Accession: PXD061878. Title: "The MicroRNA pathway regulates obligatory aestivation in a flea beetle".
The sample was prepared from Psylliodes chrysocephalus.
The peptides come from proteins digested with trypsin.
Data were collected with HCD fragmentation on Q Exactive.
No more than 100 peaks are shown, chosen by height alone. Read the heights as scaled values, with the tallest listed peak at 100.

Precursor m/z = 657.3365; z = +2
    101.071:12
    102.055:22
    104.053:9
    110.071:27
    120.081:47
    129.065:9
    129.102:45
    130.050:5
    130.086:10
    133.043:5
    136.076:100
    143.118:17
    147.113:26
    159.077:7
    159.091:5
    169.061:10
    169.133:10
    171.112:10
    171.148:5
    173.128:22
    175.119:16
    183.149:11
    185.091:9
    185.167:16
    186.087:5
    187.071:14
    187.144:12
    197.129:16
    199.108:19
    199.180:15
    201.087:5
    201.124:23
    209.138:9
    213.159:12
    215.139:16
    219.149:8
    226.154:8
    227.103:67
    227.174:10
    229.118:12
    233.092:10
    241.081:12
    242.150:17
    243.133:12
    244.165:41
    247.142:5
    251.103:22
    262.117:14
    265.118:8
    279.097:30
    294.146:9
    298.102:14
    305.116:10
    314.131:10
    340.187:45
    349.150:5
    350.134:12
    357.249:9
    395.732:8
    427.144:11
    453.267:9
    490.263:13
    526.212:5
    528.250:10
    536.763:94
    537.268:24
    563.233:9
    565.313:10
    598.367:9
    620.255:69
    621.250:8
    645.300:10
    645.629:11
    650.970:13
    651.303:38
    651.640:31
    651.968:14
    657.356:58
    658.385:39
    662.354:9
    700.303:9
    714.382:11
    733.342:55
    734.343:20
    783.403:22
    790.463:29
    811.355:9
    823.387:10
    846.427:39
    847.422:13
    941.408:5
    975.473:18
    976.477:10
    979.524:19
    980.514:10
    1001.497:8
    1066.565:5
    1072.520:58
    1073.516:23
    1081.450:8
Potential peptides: {"GALPEIIGNNC(+57.02)R": "99%"}
Chemical formula: C54H92N18O18S | Monoisotopic mass: 1312.6558 Da | Error: +2.0 ppm | Explained intensity: 31% | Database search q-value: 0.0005 | Protein's organism: Psylliodes chrysocephalus
Interpreted peaks:
175.119  y1 +R
563.233  y4 +NNC(+57.02)
620.255  y5 +G
733.342  y6 +I
846.427  y7 +I
975.473  y8 +E
1072.520  y9 +P
536.763  y9 2+
129.065  b2 +GA
242.150  b3 +L
979.524  b10
528.250  y9-NH3 2+
101.071  a2
340.187  LPE internal
102.055  immonium E
133.043  immonium C(cam)
537.268  y9 2+ iso1
734.343  y6 iso1
976.477  y8 iso1
1073.516  y9 iso1